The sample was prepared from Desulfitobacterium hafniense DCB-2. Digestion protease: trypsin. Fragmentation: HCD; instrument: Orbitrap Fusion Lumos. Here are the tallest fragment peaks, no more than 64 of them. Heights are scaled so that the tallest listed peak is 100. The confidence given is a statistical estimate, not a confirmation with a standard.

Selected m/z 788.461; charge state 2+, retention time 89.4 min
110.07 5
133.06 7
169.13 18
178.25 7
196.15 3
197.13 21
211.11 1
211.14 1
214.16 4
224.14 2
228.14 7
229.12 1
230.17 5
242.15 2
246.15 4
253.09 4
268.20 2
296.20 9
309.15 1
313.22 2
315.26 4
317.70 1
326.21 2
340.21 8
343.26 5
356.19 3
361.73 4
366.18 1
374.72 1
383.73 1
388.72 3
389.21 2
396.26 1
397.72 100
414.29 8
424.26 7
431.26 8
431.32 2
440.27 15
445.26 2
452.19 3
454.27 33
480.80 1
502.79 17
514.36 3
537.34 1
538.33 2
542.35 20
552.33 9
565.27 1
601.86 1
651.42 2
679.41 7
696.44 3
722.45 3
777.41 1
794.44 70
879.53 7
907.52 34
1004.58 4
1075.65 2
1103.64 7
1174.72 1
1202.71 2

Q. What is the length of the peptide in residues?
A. 12 residues in total.

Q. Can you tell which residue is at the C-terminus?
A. Asparagine [N].

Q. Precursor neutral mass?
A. Result 1574.907 Da; calc: (m/z − 1.00728) × 2.

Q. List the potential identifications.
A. [TMT6plex]-IAQHDIPVVQIN - secure

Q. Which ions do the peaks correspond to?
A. [(133.06, "y1"), (246.15, "y2"), (343.26, "b1"), (414.29, "b2"), (542.35, "b3"), (679.41, "b4"), (794.44, "b5"), (907.52, "b6"), (454.27, "b6^2"), (1004.58, "b7"), (502.79, "b7^2"), (1103.64, "b8"), (552.33, "b8^2"), (1202.71, "b9"), (601.86, "b9^2"), (228.14, "y2-H2O"), (229.12, "y2-NH3"), (356.19, "y3-H2O"), (777.41, "b5-NH3"), (445.26, "b6-H2O^2"), (315.26, "a1"), (514.36, "a3"), (651.42, "a4"), (879.53, "a6"), (1075.65, "a8"), (1174.72, "a9"), (169.13, "internal PV-CO"), (197.13, "internal PV"), (211.14, "internal IP"), (214.16, "internal QI-CO"), (242.15, "internal QI"), (253.09, "internal HD"), (296.20, "internal PVV"), (366.18, "internal HDI"), (424.26, "internal PVVQ"), (452.19, "internal AQHD"), (537.34, "internal PVVQI"), (110.07, "H immonium"), (230.17, "whole tag")]

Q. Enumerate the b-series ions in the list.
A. b1, b2, b3, b4, b5, b6, b7, b8 and b9.